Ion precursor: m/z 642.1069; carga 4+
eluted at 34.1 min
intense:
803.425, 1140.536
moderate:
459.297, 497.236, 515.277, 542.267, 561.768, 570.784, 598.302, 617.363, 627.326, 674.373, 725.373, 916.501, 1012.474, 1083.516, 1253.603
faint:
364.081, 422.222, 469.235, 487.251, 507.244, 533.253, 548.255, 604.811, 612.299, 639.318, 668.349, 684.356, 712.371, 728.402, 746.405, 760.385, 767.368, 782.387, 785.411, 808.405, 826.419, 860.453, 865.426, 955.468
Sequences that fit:
1. LGHNFVGTE[Carbamidomethyl]QILLGLIGEGTGIAAK | 60%
Assigned peaks:
| m/z | ion |
|---|---|
| 422.22 | b4 |
| 459.30 | y5 |
| 561.77 | b10-H2O 2+ |
| 570.78 | b10 2+ |
| 617.36 | y7 |
| 627.33 | b11 2+ |
| 668.35 | b6 |
| 725.37 | b7 |
| 728.40 | y8-H2O |
| 746.41 | y8 |
| 760.39 | b14-NH3 2+ |
| 785.41 | y9-H2O |
| 803.43 | y9 |
| 808.41 | b8-H2O |
| 826.42 | b8 |
| 916.50 | y10 |
| 1012.47 | b9 |
| 1140.54 | b10 |
| 1253.60 | b11 |

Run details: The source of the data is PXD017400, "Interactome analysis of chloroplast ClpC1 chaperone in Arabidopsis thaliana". Sample species: Arabidopsis thaliana. Protein cleavage by trypsin. The mass spectrometer used for acquisition was Q Exactive.